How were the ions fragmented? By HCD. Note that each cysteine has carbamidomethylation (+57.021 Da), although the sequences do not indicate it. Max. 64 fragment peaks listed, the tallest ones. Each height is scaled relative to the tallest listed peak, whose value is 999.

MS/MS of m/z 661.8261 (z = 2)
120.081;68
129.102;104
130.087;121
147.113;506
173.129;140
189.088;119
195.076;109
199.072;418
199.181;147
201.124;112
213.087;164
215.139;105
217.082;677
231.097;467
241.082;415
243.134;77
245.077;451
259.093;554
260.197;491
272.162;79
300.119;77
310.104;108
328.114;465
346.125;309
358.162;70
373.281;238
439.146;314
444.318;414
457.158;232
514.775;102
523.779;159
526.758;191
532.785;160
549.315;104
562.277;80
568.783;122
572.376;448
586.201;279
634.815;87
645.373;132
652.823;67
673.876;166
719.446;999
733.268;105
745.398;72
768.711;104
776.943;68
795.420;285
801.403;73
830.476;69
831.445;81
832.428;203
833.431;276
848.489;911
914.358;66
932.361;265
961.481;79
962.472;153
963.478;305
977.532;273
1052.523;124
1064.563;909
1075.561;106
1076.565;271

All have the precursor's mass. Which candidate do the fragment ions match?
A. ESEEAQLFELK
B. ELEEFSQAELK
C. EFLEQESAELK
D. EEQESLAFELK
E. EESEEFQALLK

E, namely EESEEFQALLK. The b and y ions that match come to 6 for A, 3 for B, 3 for C, 5 for D and 12 for E.

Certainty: 0.99
Identified fragments: 120.081 is imm F | 129.102 is y1-18 | 130.087 is y1-17 | 147.113 is y1 | 189.088 is internal ES-28 | 199.072 is internal ES-18 | 217.082 is internal ES | 231.097 is a2 | 241.082 is b2-18 | 259.093 is b2 | 260.197 is y2 | 328.114 is b3-18 | 346.125 is b3 | 373.281 is y3 | 444.318 is y4 | 457.158 is b4-18 | 523.779 is y9-18(2+) | 532.785 is y9(2+) | 572.376 is y5 | 586.201 is b5-18 | 652.823 is prec-18(2+) | 719.446 is y6 | 733.268 is b6-18 | 830.476 is y7-18 | 848.489 is y7 | 932.361 is b8-18 | 977.532 is y8 | 1064.563 is y9